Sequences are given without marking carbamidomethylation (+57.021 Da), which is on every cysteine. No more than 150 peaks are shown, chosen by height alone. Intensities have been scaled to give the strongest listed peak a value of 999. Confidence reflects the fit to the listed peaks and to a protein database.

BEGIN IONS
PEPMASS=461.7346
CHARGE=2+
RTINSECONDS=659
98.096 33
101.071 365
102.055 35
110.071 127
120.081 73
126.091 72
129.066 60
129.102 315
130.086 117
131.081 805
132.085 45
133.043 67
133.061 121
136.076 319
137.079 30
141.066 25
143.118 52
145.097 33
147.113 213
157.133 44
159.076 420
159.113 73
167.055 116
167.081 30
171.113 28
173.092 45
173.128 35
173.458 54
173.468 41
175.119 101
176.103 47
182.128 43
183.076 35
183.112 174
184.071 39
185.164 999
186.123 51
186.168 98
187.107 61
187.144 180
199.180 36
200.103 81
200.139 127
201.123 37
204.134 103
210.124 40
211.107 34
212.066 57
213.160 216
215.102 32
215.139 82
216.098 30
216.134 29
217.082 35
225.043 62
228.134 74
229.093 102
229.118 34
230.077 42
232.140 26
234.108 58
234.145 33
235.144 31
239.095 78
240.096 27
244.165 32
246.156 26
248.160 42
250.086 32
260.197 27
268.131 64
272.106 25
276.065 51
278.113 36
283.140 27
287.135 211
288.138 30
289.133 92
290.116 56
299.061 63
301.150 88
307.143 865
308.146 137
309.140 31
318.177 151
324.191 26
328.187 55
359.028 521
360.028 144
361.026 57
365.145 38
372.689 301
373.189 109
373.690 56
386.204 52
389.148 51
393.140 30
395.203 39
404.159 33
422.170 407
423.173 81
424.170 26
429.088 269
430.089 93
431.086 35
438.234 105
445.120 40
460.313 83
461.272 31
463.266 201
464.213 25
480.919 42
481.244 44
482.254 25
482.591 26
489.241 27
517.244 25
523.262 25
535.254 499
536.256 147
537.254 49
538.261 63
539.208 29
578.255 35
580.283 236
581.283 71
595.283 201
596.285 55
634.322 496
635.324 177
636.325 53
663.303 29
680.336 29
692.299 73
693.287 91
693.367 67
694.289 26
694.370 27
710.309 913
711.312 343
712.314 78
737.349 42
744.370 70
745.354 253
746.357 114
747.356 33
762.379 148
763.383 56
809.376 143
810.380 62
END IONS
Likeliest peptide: LVDGGYNGK (high, 99%)
Modifications: none; Molecular formula: C40H63N11O14; Error: -1.0 ppm; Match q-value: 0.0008; Neutral mass: 921.455 Da; Residues the ladder does not order: none
Assignments:
y1-H2O 129.102
y1-NH3 130.086
imm(Y) 136.076
imm(Y) M+1 137.079
y1 147.113
a2 185.164
y2-H2O 186.123
a2 M+1 186.168
y2-NH3 187.107
y2 204.134
b2 213.160
DGG internal 230.077
GGY internal 278.113
y3-NH3 301.150
y3 318.177
b3 328.187
DGGY internal 393.140
y4-NH3 464.213
y4 481.244
y5 538.261
y6-NH3 578.255
y6 595.283
y6 M+1 596.285
y7-H2O 692.299
y7-NH3 693.287
y7-NH3 M+1 694.289
y7 710.309
y7 M+1 711.312
y7 M+2 712.314
y8 809.376
y8 M+1 810.380

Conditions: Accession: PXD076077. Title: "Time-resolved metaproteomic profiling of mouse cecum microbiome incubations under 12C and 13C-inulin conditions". For digestion, trypsin was used. Data were collected with HCD fragmentation on Orbitrap Fusion.